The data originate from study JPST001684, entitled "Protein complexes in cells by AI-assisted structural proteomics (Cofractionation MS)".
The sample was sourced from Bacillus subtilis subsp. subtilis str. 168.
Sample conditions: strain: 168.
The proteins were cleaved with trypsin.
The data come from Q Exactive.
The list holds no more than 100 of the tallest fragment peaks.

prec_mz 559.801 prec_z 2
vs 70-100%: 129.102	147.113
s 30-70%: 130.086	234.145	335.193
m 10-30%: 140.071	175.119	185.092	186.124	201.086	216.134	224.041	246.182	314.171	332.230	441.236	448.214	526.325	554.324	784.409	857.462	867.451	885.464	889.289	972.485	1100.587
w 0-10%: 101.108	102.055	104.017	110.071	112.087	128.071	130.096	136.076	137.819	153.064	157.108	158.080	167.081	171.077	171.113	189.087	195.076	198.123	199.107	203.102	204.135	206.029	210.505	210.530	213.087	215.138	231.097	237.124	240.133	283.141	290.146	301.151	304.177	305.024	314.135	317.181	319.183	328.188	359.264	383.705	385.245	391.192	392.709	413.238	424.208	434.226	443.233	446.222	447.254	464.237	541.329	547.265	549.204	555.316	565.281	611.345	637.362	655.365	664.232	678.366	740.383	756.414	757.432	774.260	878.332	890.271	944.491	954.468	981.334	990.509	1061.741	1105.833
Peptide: RFHITETSK
Confidence in the match: 99%
Formula: C49H79N15O15 | Calculated mass: 1117.5880 Da | Matched intensity: 64% | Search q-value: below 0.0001 | From protein: DNA-directed RNA polymerase subunit beta' (rpoC, P37871) | Position in protein: 630-638 | Measured neutral mass: 1117.587 Da
Annotated peaks: 101.108 imm K | 102.055 imm E | 110.071 imm H | 112.087 imm R-NH3 | 129.102 y1-H2O | 130.086 y1-NH3 | 147.113 y1 | 171.077 int. TS-H2O | 189.087 int. TS | 203.102 int. TE-CO | 213.087 int. TE-H2O | 215.138 int. IT | 216.134 y2-H2O | 231.097 int. TE | 234.145 y2 | 304.177 b2 | 317.181 y3-H2O | 319.183 b5-H2O²⁺ | 328.188 b5²⁺ | 335.193 y3 | 383.705 b6-H2O²⁺ | 392.709 b6²⁺ | 413.238 a3 | 424.208 b3-NH3 | 434.226 b7-H2O²⁺ | 441.236 b3 | 443.233 b7²⁺ | 446.222 y4-H2O | 464.237 y4 | 526.325 a4 | 554.324 b4 | 565.281 y5 | 637.362 b5-H2O | 655.365 b5 | 678.366 y6 | 756.414 a6 | 784.409 b6 | 857.462 a7 | 867.451 b7-H2O | 885.464 b7 | 944.491 y8-H2O | 972.485 b8